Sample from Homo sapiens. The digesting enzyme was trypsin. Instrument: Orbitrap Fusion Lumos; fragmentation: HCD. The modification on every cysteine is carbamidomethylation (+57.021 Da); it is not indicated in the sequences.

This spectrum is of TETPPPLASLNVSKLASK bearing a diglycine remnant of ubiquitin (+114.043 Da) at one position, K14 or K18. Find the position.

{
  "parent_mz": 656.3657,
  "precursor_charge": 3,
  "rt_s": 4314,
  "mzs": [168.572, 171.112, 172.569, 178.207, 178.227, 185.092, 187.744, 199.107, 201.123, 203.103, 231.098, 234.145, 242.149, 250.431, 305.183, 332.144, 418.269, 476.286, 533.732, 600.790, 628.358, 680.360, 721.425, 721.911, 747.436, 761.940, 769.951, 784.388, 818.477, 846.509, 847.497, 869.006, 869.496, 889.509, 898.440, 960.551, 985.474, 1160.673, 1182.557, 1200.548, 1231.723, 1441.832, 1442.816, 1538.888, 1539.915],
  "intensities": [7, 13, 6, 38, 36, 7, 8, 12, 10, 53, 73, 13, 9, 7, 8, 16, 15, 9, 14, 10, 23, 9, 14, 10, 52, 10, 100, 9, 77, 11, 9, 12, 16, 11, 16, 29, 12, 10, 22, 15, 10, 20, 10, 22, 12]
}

On the basis of y2 at 234.145, y3 at 305.183 and y4 at 418.269, the site that fits is K14, not K18. Assigned site K14: TETPPPLASLNVSK[+114.0429]LASK.

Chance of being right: 99%
Explained peaks: 769.951 (y14++), 818.477 (y15++), 231.098 (b2), 203.103 (a2), 747.436 (y6), 960.551 (y8), 1538.888 (y14), 1441.832 (y13), 332.144 (b3), 418.269 (y4), 721.425 (y13++), 234.145 (y2), 171.112 (internal TP-CO), 199.107 (internal TP), 869.006 (y16++), 846.509 (y7), 1160.673 (y10), 1231.723 (y11), 201.123 (y4-NH3++), 476.286 (internal PPPLA), 305.183 (y3)